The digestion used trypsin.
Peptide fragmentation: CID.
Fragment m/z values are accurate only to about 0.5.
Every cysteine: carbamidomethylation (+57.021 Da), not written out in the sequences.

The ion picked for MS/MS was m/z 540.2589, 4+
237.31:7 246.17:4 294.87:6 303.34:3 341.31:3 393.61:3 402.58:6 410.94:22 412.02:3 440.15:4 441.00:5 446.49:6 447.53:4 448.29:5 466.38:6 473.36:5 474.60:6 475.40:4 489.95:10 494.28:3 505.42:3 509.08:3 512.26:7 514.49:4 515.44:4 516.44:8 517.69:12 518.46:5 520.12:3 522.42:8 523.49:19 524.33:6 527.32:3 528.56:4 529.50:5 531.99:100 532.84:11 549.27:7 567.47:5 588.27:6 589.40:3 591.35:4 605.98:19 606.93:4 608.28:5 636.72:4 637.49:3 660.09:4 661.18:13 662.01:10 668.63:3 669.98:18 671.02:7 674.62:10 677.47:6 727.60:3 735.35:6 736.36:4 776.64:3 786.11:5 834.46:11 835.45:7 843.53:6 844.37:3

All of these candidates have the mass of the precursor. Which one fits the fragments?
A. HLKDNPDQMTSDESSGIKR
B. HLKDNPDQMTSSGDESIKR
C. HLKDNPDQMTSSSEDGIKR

The answer is C, HLKDNPDQMTSSSEDGIKR. Matched ions (b and y): 18 for A, 17 for B and 23 for C.

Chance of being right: 0.99
Fragment matches: y2 at 303.34; b7^2 at 410.94; y4 at 473.36; y9^2 at 489.95; b4 at 494.28; y14^3 at 517.69; y11^2 at 605.98; b5 at 608.28; y12-H2O^2 or y12-NH3^2 at 661.18; y12^2 at 669.98; y18^3 at 674.62; b15-H2O^2 at 834.46